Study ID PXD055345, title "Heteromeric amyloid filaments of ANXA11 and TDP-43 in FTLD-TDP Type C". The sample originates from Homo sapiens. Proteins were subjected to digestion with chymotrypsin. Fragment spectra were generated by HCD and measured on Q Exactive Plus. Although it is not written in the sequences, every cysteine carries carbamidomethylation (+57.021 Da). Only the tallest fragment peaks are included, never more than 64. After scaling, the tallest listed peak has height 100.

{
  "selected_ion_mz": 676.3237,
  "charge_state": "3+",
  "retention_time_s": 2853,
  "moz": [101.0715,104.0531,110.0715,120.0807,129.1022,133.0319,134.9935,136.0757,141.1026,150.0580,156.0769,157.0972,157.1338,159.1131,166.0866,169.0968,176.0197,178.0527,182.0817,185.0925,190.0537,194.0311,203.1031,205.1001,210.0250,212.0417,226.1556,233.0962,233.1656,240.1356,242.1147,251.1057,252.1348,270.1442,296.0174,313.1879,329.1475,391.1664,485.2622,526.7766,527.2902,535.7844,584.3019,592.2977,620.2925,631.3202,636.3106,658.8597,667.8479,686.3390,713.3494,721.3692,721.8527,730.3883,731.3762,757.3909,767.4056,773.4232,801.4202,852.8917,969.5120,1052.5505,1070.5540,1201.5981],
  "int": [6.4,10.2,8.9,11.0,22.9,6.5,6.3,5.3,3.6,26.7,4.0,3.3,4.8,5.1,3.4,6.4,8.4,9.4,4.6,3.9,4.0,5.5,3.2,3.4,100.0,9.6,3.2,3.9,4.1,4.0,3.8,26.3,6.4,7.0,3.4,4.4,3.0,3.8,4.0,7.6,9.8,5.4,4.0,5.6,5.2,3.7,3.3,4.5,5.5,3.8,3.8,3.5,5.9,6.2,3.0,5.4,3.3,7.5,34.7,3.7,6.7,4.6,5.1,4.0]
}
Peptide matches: {"SVGRQTTAPATMSTAASGTTM": "high"}
Elemental formula: C80H139N25O32S2 | Mass error: +1.6 ppm | Explained intensity: 41% | Bonds covered: 7 of 20 | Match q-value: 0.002 | Protein's organism: Homo sapiens | Neutral mass: 2025.949 Da
Ions assigned: 801.4202: b8; 150.0580: y1; 251.1057: y2; 104.0531: Imm-M; 526.7766: b11-H2O(2+); 773.4232: a8; 270.1442: int TAP; 969.5120: b10; 252.1348: int TAP-H2O; 101.0715: Imm-Q; 169.0968: b2-H2O; 730.3883: b7; 721.8527: b15-H2O(2+); 592.2977: b12-H2O(2+); 535.7844: b11(2+); 159.1131: a2; 1070.5540: b11; 1052.5505: b11-H2O; 1201.5981: b12; 485.2622: b10(2+); 240.1356: int APA; 233.0962: y2-H2O; 713.3494: b7-NH3; 391.1664: y4-H2O; 686.3390: b14-H2O(2+); 636.3106: b13-NH3(2+)